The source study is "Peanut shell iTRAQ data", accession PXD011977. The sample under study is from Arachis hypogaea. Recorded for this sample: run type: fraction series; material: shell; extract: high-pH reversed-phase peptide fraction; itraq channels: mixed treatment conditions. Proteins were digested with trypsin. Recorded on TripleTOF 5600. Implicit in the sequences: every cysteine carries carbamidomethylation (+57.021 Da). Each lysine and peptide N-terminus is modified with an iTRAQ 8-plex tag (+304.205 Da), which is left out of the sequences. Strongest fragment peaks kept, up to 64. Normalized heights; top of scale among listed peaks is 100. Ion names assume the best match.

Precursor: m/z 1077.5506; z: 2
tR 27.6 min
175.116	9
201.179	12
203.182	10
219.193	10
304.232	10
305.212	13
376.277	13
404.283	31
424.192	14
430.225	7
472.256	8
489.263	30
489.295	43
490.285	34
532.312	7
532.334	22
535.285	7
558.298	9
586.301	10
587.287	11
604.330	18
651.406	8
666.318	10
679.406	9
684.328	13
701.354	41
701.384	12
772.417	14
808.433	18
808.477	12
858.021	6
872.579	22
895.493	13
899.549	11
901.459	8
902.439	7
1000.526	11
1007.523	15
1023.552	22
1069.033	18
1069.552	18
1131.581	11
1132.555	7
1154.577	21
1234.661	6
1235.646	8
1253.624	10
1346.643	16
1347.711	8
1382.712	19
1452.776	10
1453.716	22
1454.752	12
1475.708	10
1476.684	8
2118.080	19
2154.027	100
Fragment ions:
  175.116 y1
  701.354 y7
  1346.643 y13
  1475.708 y14
  404.283 b1
  532.334 b2
  679.406 b3
  895.493 b5
  1023.552 b6
  1154.577 b7
  1382.712 b9
  1453.716 b10
  472.256 y5-NH3
  586.301 y6-H2O
  587.287 y6-NH3
  684.328 y7-NH3
  1235.646 b8-H2O
  651.406 a3
  1069.033 p-NH3^2
  305.212 whole tag
Peptide: VQFESQMVEAPN[Deamidated]GGSLR
Certainty: low